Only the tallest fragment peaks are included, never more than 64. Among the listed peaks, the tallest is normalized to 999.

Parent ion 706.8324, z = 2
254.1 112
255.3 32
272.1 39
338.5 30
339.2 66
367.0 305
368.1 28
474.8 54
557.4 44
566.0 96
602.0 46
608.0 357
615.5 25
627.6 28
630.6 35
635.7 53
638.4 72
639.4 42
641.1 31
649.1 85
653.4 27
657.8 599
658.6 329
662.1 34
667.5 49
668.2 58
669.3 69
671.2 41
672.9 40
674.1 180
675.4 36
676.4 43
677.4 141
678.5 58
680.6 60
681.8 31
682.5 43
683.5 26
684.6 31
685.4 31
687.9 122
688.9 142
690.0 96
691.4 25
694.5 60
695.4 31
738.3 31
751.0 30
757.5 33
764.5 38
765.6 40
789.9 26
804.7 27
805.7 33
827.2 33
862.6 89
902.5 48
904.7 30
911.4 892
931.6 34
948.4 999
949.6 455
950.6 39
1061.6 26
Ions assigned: 254.1 (b3-H3PO4+), 367.0 (b4-H3PO4+), 368.1 (b4-H3PO4+ iso1), 566.0 (y10-H3PO4++), 638.4 (b7-H3PO4+), 649.1 (b6+), 657.8 (prec-H3PO4++), 677.4 (y5+), 678.5 (y5+ iso1), 948.4 (y8+), 949.6 (y8+ iso1), 1061.6 (y9+)
Ranked matches:
1. AIS[+79.9663]LPSSPQNYR	near certain
Modifications: phosphorylation on S3
Elemental formula: C58H94N17O22P
Calculated mass: 1411.6497 Da
Mass error: +0.4 ppm
Share of listed intensity explained: 43%
Bond coverage: 4 of 11
Precursor neutral mass: 1411.650 Da
Order taken from the database: A1-S3, P5-S6, P8-R12

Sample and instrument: organism=Arabidopsis thaliana. Sample conditions: material: guard cell protoplasts; extract: phosphopeptides (HAMMOC enrichment). The enzyme used for digestion was trypsin. The instrument in this experiment was LTQ Orbitrap. MS2 resolution: low (0.5 m/z tolerance).